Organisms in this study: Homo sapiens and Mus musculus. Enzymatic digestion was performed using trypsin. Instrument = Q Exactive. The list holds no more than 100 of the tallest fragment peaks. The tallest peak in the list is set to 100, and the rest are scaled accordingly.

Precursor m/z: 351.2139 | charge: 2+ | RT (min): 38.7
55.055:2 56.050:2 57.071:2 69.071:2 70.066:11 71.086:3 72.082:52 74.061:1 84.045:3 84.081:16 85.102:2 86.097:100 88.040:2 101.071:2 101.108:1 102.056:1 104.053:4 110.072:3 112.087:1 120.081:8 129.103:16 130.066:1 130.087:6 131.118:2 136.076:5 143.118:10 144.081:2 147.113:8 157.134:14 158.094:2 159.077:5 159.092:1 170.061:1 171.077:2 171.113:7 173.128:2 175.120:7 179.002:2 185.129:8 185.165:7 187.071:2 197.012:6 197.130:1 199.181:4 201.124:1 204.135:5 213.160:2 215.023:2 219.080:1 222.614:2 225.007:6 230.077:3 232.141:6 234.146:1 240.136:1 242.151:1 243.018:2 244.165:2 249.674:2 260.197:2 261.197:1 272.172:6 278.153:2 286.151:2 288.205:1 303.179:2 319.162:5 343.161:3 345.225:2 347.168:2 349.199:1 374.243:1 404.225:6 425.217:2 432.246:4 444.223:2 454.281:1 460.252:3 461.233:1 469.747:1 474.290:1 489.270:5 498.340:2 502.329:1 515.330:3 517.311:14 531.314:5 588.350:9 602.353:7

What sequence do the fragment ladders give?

Precursor: m/z 351.2139; charge: 2+; neutral mass: 700.413 Da.

y ladder, starting at 19.018 for water plus a proton, read from the C-terminus:
y1 147.113: +128.095 = K
y2 204.135: +57.022 = G
y3 319.162: +115.027 = D
y4 432.246: +113.084 = L/I
y5 531.314: +99.068 = V
y6 602.353: +71.039 = A
Delta (MH+ - last y): 99.07 = V

matched_peptide = VAVLDGK; calculated_mass = 700.412 Da. Telling L from I takes more than these masses.

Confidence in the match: fairly confident, 90%
Fragment assignments: {"imm L/I": 86.097, "imm V": 72.082, "y1-H2O": 129.103, "imm K-NH3": 84.081, "a2": 143.118, "y1": 147.113, "y6": 602.353, "int(VL-CO)": 185.165, "b2": 171.113, "y1-NH3": 130.087, "y2": 204.135, "y3": 319.162, "y5": 531.314, "y4": 432.246, "int(VL)": 213.160, "imm D": 88.040, "imm K": 101.108}